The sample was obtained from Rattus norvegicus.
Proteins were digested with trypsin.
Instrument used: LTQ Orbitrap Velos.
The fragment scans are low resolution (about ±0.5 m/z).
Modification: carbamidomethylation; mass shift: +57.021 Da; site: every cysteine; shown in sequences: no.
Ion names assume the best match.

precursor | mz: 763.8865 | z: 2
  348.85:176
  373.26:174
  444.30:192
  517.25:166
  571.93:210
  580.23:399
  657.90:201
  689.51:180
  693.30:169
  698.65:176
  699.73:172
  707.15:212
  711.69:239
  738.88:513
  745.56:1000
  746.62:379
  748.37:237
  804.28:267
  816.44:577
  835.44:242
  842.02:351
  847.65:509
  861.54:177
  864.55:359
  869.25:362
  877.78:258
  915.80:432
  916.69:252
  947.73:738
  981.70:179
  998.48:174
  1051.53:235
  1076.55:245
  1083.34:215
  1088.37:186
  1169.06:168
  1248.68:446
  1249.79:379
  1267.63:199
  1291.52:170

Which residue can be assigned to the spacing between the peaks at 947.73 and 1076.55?
Subtraction gives 128.82, which matches the residue mass of glutamate (E) (129.04).

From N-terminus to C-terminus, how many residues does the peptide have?
The peptide is 14 residues long.

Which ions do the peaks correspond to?
373.26 is y3, 444.30 is y4, 745.56 is y7, 816.44 is y8, 947.73 is y9, 1076.55 is y10, 1248.68 is y12, 698.65 is y13 2+, 580.23 is b5, 869.25 is b8, 1083.34 is b10, 1267.63 is b12, 689.51 is y13-H2O 2+, 693.30 is b6-H2O, 746.62 is y7 isotope, 1249.79 is y12 isotope

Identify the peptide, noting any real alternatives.
MFDGEMASLTAILK (firm, 99%)